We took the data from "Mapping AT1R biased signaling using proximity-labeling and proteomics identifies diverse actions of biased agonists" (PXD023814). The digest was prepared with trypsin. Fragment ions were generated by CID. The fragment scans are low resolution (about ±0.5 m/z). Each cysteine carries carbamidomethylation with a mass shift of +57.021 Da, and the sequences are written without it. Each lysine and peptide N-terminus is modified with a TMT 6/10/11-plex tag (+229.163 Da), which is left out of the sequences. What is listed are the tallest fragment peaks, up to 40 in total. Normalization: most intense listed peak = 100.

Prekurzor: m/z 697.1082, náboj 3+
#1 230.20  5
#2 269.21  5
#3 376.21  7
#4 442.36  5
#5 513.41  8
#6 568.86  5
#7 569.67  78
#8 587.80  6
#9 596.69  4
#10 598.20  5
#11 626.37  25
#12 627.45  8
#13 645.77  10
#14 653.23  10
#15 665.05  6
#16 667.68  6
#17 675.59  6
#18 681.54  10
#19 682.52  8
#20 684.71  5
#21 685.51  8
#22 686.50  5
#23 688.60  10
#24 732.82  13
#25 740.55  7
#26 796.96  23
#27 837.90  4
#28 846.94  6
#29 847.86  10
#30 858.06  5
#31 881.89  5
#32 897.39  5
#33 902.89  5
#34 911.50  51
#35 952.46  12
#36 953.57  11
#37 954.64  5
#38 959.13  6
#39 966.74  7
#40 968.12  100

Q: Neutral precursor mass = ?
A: The calculation (m/z − 1.00728) × 3 returns 2088.303 Da.

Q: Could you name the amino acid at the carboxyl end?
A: Histidine [H].

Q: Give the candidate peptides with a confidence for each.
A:
  VLALPGKPPFLTQLH: very high, 99%

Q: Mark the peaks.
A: y2 269.21 | b2 442.36 | b3 513.41 | b7++ 569.67 | b4 626.37 | b4 isotope 627.45 | y11++ 732.82 | b11++ 796.96 | b12++ 846.94 | b13++ 911.50 | y8 952.46

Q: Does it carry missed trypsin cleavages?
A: The peptide contains none.